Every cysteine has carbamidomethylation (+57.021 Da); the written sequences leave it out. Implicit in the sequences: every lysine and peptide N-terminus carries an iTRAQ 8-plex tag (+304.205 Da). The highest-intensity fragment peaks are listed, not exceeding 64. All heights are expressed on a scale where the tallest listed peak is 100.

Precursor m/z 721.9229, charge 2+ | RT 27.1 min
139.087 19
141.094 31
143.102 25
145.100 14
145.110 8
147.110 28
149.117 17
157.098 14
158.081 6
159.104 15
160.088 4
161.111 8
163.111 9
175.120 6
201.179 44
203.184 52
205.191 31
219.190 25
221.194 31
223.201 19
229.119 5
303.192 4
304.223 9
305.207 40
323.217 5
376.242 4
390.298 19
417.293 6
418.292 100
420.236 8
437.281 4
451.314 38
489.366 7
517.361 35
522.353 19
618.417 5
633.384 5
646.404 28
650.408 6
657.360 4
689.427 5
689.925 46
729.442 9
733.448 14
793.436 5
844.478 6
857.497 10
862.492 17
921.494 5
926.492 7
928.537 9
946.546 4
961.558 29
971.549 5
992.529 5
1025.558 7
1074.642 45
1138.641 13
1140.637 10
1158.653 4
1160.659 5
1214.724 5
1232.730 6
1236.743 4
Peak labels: [(418.292, "b1"), (689.925, "precursor-CH4SO 2+"), (305.207, "intact tag"), (451.314, "y1"), (517.361, "b2"), (961.558, "y6-CH4SO"), (646.404, "b3"), (522.353, "y2"), (390.298, "a1"), (862.492, "y5-CH4SO"), (733.448, "y4-CH4SO"), (857.497, "b5-CH4SO"), (928.537, "b6-CH4SO"), (729.442, "b4-CH4SO"), (489.366, "a2"), (926.492, "y5"), (1025.558, "y6"), (650.408, "y3"), (633.384, "y3-NH3"), (992.529, "b6"), (921.494, "b5"), (793.436, "b4")]
Interpretation: IVEM(ox)QAK (very strong, 99%)
Chemical formula: C49[13C]14H111N15[15N]2O18S
Monoisotopic mass: 1441.8424 Da
Precursor mass error: -7.7 ppm
Explained intensity: 45%
Bonds covered: 6 of 6
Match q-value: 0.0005
Observed mass: 1441.831 Da
Residues the ladder does not order: none

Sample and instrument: The biological source of the sample is Sus scrofa domesticus. Weaned piglets were fed a control diet (1.31% lysine), a lysine-deficient diet (0.83%), or a lysine-deficient diet followed by rescue with the control level, to test whether satellite cells and the mTORC1 pathway mediate lysine-driven muscle growth. Longissimus dorsi muscle from day 28 was analysed by 8-plex iTRAQ proteomics, with the three diet groups multiplexed in each run. Sample details: run type: fraction series; strain: Duroc x Landrace x Large White crossbred; material: longissimus dorsi skeletal muscle; multiplexed diets: control (1.31% lysine), lysine deficiency (0.83% lysine), lysine rescue, pooled reference; fraction: 10. The peptides result from digestion with trypsin. Precursors were fragmented using HCD; instrument: Orbitrap Fusion.